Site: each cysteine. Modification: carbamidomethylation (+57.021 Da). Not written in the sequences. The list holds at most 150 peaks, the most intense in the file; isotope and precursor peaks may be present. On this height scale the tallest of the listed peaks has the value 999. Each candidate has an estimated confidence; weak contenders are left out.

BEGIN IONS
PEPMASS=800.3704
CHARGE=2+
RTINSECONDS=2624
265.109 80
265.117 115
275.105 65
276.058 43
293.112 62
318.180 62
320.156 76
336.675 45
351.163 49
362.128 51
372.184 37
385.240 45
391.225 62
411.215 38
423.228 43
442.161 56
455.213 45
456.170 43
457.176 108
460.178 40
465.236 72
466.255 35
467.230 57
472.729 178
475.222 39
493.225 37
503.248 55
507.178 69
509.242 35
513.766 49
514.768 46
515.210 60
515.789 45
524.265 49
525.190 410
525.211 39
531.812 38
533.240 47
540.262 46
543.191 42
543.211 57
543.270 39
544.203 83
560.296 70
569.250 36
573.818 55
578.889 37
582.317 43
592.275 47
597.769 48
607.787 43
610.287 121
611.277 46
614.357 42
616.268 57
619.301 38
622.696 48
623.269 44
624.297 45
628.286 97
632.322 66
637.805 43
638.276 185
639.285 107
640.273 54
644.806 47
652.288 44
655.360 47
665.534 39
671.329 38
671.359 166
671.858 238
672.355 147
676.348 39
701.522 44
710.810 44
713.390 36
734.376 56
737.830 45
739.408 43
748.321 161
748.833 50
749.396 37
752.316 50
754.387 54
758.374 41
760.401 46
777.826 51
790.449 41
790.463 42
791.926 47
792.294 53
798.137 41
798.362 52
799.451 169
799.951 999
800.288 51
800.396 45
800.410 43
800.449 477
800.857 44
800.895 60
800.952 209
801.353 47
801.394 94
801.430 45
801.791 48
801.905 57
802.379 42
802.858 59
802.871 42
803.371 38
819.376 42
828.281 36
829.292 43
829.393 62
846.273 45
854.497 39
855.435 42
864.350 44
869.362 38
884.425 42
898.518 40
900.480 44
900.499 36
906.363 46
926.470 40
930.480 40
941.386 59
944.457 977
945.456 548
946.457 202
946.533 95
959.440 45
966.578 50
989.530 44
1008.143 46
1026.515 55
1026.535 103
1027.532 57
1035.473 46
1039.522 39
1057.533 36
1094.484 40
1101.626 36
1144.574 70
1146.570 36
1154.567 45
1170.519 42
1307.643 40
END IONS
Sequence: EYYSIPVMEFHGK
Probability correct: 90%
Molecular formula: C75H106N16O21S; Precursor mass error: -11.0 ppm; Matched intensity: 28%; Backbone bonds with an ion: 4 of 12; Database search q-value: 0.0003; Stretches of unproven order: E1-Y2, P6-K13
Fragment ions: 944.46 -> y8 | 945.46 -> y8 isotope | 525.19 -> b4-H2O | 946.46 -> y8 2nd isotope | 638.28 -> b5-H2O | 472.73 -> y8++ | 265.12 -> a2 | 639.29 -> b5-H2O isotope | 1144.57 -> y10 | 275.11 -> b2-H2O | 829.39 -> y7-H2O | 293.11 -> b2 | 515.21 -> a4 | 543.21 -> b4 | 456.17 -> b3 | 926.47 -> y8-H2O | 1094.48 -> b9-H2O | 1307.64 -> y11 | 1039.52 -> y9-H2O | 1057.53 -> y9

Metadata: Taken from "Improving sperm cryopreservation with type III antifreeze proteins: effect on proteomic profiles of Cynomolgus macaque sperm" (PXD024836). The study asks how antifreeze protein III (AFP III) protects cynomolgus macaque sperm during cryopreservation. Sperm proteomes of three groups were compared: fresh sperm, sperm frozen-thawed without AFP III, and sperm frozen-thawed with 0.1 µg/ml AFP III. Experimental condition: organism: Macaca fascicularis; material: sperm. Proteolysis was carried out with trypsin. Run on timsTOF Pro.